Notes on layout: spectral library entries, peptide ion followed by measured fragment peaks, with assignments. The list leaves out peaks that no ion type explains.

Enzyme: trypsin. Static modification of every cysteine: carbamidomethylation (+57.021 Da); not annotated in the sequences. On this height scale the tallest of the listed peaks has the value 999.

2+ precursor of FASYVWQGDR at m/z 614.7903
- 101.071 (48) = Imm-Q
- 120.081 (999) = Imm-F
- 136.076 (255) = Imm-Y
- 159.091 (26) = Imm-W
- 175.118 (184) = y1
- 191.118 (409) = a2
- 219.113 (287) = b2
- 223.107 (125) = internal SY-CO
- 251.102 (62) = internal SY
- 288.134 (53) = b3-H2O
- 306.144 (46) = b3
- 322.138 (30) = internal ASY
- 347.165 (61) = y3
- 475.226 (62) = y4
- 661.306 (329) = y5
- 760.366 (159) = y6
- 923.431 (63) = y7
- 1010.466 (241) = y8
ID confidence: confident, 99%